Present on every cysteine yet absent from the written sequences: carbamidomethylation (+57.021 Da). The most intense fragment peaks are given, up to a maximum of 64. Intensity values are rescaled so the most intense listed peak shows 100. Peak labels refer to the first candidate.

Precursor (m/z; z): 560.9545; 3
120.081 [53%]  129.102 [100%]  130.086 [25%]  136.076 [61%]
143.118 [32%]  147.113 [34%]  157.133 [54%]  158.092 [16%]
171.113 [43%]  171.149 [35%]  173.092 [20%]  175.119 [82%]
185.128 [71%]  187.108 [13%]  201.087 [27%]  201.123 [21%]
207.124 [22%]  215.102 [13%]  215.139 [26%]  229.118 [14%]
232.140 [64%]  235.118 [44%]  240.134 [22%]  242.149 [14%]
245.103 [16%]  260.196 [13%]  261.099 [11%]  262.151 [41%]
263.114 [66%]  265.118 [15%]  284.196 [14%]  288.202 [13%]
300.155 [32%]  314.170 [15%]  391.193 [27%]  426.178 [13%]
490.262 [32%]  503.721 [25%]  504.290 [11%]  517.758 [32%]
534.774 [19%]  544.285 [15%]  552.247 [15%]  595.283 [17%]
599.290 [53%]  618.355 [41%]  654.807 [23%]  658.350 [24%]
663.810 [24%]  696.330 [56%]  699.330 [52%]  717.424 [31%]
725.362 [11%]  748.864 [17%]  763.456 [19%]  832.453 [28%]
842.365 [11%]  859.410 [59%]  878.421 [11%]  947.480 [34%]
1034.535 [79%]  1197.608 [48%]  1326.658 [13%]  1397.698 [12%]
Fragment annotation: 136.076 -> immonium Y, 157.133 -> a2, 158.092 -> y1-NH3, 175.119 -> y1, 185.128 -> b2, 242.149 -> int AVA, 262.151 -> y2, 284.196 -> b3, 300.155 -> int VAQ[Deamidated], 391.193 -> y3, 490.262 -> y4, 517.758 -> y9²⁺, 599.290 -> y10²⁺, 618.355 -> y5, 654.807 -> y11-H2O²⁺, 663.810 -> y11²⁺, 699.330 -> y12²⁺, 717.424 -> y6, 748.864 -> y13²⁺, 832.453 -> y7, 947.480 -> y8
Putative peptide: IAVAQ[Deamidated]YSDDVKVESR, 99%
Modifications: deamidation on Q5
Calculated mass: 1679.8366 Da
Precursor mass error: +3.0 ppm
Explained intensity: 39%
Cleavages seen: 13 of 14
Protein's organism: Homo sapiens
Precursor neutral mass: 1679.842 Da
Stretches of unproven order: I1-A2

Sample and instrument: Material from Homo sapiens was analysed. Conditions of this sample: clinical group: histologically normal; time: fetal; material: gut; extract: basic reversed-phase peptide fractionation; method: basic reversed-phase fractionation, LTQ Orbitrap Elite; fraction: 17. The proteins had been digested by trypsin. Fragment ions were generated by HCD.